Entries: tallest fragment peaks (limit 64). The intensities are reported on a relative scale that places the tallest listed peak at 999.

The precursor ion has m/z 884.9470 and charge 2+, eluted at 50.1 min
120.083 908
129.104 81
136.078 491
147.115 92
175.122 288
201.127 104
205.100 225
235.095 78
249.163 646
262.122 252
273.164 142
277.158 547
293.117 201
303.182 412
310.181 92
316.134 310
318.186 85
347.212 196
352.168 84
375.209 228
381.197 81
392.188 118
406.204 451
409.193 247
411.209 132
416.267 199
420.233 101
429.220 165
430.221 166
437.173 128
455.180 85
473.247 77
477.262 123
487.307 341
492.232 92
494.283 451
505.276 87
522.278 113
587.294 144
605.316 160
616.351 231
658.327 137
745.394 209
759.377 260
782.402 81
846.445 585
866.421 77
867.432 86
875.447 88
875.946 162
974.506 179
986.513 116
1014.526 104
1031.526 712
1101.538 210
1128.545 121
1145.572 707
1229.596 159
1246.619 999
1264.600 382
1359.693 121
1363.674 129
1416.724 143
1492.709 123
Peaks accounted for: a2+ = 249.163, b2+ = 277.158, Imm-Y = 136.078, b3+ = 406.204, y10+ = 1264.600, y6+ = 759.377, y9+ = 1101.538, p-H2O++ = 875.946, y4+ = 587.294, y5+ = 658.327, y11+ = 1363.674, y12+ = 1492.709, internal YEV = 392.188, y8+ = 986.513, y1+ = 147.115, y2+ = 310.181, b4+ = 505.276, y1-H2O+ = 129.104, y3+ = 473.247
Match: IYEVYDNITANYYK 0.90
Modifications: none | Molecular formula: C83H117N17O26 | Monoisotopic mass: 1767.8356 Da | Error: +24.8 ppm | Bond coverage: 11 of 13 | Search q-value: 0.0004 | Protein's organism: Brochothrix thermosphacta
Probably co-isolated: FGFGLTNGQTEEAIQR, charge 2, m/z 884.44; its peaks: y1+ = 175.122, b2+ = 205.100, y2+ = 303.182, b3+ = 352.168, b4+ = 409.193, y3+ = 416.267, y4+ = 487.307, b5+ = 522.278, y5+ = 616.351, y6+ = 745.394, y7+ = 846.445, y8+ = 974.506, y9+ = 1031.526, y10+ = 1145.572, y11+ = 1246.619, y13+ = 1416.724

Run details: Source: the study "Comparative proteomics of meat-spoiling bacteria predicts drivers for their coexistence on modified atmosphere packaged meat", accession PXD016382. Sample details: material: bacterial cells; medium: meat simulation medium; time: exponential growth phase. The proteins had been digested by trypsin. Note that the data were acquired on Q Exactive HF-X with HCD fragmentation.